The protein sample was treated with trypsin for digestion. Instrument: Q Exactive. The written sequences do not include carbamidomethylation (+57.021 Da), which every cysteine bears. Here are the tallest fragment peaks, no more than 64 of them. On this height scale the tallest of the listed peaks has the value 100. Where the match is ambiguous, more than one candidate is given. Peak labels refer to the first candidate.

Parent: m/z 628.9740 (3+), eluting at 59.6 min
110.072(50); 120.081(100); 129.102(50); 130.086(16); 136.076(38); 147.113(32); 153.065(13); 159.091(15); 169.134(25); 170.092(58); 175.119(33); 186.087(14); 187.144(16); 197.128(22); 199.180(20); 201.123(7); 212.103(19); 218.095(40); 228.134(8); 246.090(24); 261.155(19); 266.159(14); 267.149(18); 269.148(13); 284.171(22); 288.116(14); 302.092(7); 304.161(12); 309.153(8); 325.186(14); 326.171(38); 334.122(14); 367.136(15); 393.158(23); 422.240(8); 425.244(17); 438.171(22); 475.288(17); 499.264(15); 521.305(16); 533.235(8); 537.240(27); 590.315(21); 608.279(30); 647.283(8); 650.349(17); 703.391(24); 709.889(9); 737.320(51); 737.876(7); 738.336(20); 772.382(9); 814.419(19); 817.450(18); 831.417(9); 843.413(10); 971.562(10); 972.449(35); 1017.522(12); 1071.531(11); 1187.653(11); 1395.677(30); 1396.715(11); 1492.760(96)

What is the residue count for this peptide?
Residue count: 16.

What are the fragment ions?
imm(H) 110.072, imm(F) 120.081, y(1)-H2O 129.102, y(1)-NH3 130.086, y(1) 147.113, a(2) 218.095, b(2) 246.090, y(2)-H2O 266.159, y(2)-NH3 267.149, y(2) 284.171, internal-PPN 309.153, internal-PNL 325.186, b(3) 393.158, internal-PPNL 422.240, y(4) 499.264, internal-PPNLV 521.305, internal-PPNLVE 650.349, y(13)-H2O^2 737.876, y(6) 772.382, y(7) 843.413, y(8) 972.449, y(9) 1071.531, y(13) 1492.760

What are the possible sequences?
NMFPPNLVEACISQHK - secure
Looks chimeric with: HNDAVAEMGEQIDTLNK (3+, m/z 628.96): y(2) 261.155, b(3) 367.136, b(4) 438.171, y(4) 475.288, b(5) 537.240, y(5) 590.315, b(6) 608.279, b(7) 737.320, y(9) 1017.522